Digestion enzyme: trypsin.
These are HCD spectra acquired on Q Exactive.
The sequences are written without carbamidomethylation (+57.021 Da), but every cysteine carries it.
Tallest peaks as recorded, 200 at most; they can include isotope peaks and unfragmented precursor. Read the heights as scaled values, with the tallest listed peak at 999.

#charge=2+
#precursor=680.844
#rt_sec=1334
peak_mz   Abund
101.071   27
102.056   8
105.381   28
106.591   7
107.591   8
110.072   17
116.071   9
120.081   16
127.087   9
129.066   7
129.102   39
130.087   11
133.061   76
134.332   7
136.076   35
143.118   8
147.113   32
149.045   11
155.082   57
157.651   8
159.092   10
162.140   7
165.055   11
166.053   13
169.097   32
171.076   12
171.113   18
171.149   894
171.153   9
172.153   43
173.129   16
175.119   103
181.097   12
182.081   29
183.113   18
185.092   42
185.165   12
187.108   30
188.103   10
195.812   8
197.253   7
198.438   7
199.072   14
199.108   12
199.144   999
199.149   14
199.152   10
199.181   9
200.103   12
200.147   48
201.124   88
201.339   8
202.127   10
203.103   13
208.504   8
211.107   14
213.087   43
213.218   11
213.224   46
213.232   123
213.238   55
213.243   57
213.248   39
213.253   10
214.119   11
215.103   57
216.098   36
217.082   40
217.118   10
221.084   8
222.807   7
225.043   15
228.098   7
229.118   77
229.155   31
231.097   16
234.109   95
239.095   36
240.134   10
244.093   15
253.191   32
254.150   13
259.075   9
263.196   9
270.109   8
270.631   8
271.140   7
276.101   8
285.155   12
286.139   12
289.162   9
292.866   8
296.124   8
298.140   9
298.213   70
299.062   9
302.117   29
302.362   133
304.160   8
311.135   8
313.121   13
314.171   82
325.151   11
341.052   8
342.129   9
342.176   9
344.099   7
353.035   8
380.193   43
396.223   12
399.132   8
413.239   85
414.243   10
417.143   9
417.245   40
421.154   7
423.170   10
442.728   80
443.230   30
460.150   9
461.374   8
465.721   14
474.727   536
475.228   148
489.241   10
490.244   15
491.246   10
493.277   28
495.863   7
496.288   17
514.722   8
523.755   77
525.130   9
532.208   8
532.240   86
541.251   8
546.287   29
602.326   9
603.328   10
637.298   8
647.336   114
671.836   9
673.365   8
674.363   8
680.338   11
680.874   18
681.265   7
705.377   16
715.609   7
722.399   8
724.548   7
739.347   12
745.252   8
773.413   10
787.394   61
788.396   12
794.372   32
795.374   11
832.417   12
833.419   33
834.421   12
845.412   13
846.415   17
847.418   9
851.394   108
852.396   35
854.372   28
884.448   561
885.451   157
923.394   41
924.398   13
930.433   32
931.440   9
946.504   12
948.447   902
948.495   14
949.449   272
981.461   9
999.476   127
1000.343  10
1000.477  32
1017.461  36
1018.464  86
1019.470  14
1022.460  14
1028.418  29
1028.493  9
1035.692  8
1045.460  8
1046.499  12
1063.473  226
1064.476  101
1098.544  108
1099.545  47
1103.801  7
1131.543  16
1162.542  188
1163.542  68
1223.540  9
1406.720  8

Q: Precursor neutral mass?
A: 1359.673 Da, i.e. (m/z − 1.00728) × 2.

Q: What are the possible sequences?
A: VVVDPGM(+15.99)TELER - 99%

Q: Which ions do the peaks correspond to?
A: 102.056 [immonium E], 127.087 [int. PG-CO], 155.082 [int. PG], 171.149 [a2], 172.153 [a2 isotope], 175.119 [y1], 185.092 [int. DP-CO], 187.108 [int. VD-CO], 199.144 [b2], 203.103 [int. TE-CO], 213.087 [int. DP], 215.103 [int. VD], 231.097 [int. TE], 270.109 [int. DPG], 298.213 [b3], 302.117 [int. PGM(+15.99)], 304.160 [y2], 314.171 [int. VVD], 413.239 [b4], 414.243 [b4 isotope], 417.143 [int. DPGM(+15.99)], 417.245 [y3], 442.728 [y8-CH4SO^2+], 443.230 [y8-CH4SO^2+ isotope], 465.721 [y8-H2O^2+], 474.727 [y8^2+], 475.228 [y8^2+ isotope], 532.208 [int. PGM(+15.99)TE], 532.240 [y9^2+], 546.287 [y4], 647.336 [y5], 671.836 [p-H2O^2+], 787.394 [y7-CH4SO], 788.396 [y7-CH4SO isotope], 794.372 [y6], 795.374 [y6 isotope], 851.394 [y7], 852.396 [y7 isotope], 884.448 [y8-CH4SO], 885.451 [y8-CH4SO isotope], 930.433 [y8-H2O], 931.440 [y8-H2O isotope], 948.447 [y8], 949.449 [y8 isotope], 999.476 [y9-CH4SO], 1000.477 [y9-CH4SO isotope], 1045.460 [y9-H2O], 1063.473 [y9], 1064.476 [y9 isotope], 1098.544 [y10-CH4SO], 1099.545 [y10-CH4SO isotope], 1162.542 [y10], 1163.542 [y10 isotope]